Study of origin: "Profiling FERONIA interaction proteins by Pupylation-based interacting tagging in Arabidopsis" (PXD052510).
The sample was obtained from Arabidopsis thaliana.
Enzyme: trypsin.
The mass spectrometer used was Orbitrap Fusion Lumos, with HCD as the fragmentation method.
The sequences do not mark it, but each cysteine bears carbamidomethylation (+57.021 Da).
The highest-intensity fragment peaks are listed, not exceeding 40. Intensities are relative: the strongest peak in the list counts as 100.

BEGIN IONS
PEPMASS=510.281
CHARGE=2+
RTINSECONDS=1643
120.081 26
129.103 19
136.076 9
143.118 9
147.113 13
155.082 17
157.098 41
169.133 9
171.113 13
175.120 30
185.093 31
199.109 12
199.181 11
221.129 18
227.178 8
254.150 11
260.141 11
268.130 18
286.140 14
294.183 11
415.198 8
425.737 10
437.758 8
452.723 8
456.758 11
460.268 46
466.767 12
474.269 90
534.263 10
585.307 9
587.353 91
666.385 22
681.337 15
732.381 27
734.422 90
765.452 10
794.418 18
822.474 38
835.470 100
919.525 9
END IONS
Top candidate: SPTFLGLER
Match confidence: 99%
Formula: C46H74N12O14
Theoretical neutral mass: 1018.5447 Da
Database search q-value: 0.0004
Stretches of unproven order: G6-E8
Ion assignments:
m/z 120.081: immonium F
m/z 143.118: int LG-CO
m/z 157.098: a(2)
m/z 171.113: int LG
m/z 175.120: y(1)
m/z 185.093: b(2)
m/z 199.109: int PT
m/z 268.130: b(3)-H2O
m/z 286.140: b(3)
m/z 294.183: y(5)(2+)
m/z 415.198: b(4)-H2O
m/z 466.767: y(8)(2+)
m/z 474.269: y(4)
m/z 585.307: b(6)-H2O
m/z 587.353: y(5)
m/z 734.422: y(6)
m/z 835.470: y(7)
Likely also present: VPGVTASLFK, 2+, precursor 509.80. Ions: y(1) 147.113, b(3) 254.150, y(6) 666.385, y(7) 765.452, y(8) 822.474, y(9) 919.525